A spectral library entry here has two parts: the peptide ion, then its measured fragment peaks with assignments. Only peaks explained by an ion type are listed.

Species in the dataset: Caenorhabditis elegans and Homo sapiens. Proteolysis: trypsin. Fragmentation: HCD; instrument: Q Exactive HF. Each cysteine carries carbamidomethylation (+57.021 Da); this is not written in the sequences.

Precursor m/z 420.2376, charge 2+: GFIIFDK
84.081|7 = Imm-K-NH3
86.097|79 = Imm-L/I
101.108|1 = Imm-K
120.081|66 = Imm-F
129.102|16 = y1-H2O+
130.086|11 = y1-NH3+
147.113|26 = y1+
177.102|100 = a2+
199.181|19 = internal II-CO
205.097|20 = b2+
227.175|14 = internal II
233.165|10 = internal FI-CO
235.108|3 = internal FD-CO
244.129|4 = y2-H2O+
245.113|3 = y2-NH3+
261.160|3 = internal FI
262.140|43 = y2+
263.103|3 = internal FD
318.182|4 = b3+
376.187|3 = internal IFD
391.197|2 = y3-H2O+
409.208|42 = y3+
489.270|2 = internal IIFD
522.293|22 = y4+
635.376|12 = y5+
Conf.: secure

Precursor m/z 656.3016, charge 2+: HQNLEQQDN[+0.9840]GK
101.071|58 = Imm-Q
110.072|100 = Imm-H
129.103|44 = y1-H2O+
130.087|16 = y1-NH3+
147.113|40 = y1+
186.124|8 = y2-H2O+
204.135|72 = y2+
248.115|7 = b2-H2O+
249.098|21 = b2-NH3+
266.125|39 = b2+
301.149|5 = y3-H2O+
319.162|37 = y3+
339.166|4 = internal NLE-H2O
357.176|4 = internal NLE
362.158|13 = b3-H2O+
380.169|8 = b3+
434.190|11 = y4+
493.254|10 = b4+
544.229|5 = y5-H2O+
545.214|5 = y5-NH3+
562.244|6 = y5+
622.295|14 = b5+
647.295|5 = prec-H2O++
647.785|5 = prec-NH3++
673.278|5 = y6-NH3+
690.300|6 = y6+
750.353|8 = b6+
819.356|8 = y7+
878.403|5 = b7+
932.427|4 = y8+
993.443|9 = b8+
1046.474|14 = y9+
1108.456|10 = b9+
1157.509|7 = y10-NH3+
1174.514|5 = y10+
Conf.: secure

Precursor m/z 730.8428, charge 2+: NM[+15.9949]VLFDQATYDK
101.071|16 = Imm-Q
120.081|20 = Imm-F
129.102|67 = y1-H2O+
130.087|35 = y1-NH3+
136.076|36 = Imm-Y
147.113|64 = y1+
198.087|12 = b2-CH4SO+
262.086|100 = b2+
262.138|43 = y2+
297.156|16 = b3-CH4SO+
361.154|37 = b3+
425.205|14 = y3+
526.253|22 = y4+
597.286|13 = y5+
840.377|13 = y7+
987.446|26 = y8+
1100.531|32 = y9+
Conf.: secure

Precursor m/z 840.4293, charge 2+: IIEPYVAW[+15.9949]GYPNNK
129.103|33 = y1-H2O+
130.087|14 = y1-NH3+
136.076|100 = Imm-Y
147.113|24 = y1+
199.181|90 = a2+
227.176|53 = b2+
244.130|10 = y2-NH3+
261.156|18 = y2+
360.191|34 = internal PYV
431.227|21 = internal PYVA
455.225|22 = y4-NH3+
472.252|92 = y4+
635.319|9 = y5+
692.336|19 = y6+
894.413|10 = y7+
965.447|19 = y8+
1064.520|9 = y9+
1324.641|17 = y11+
Conf.: probable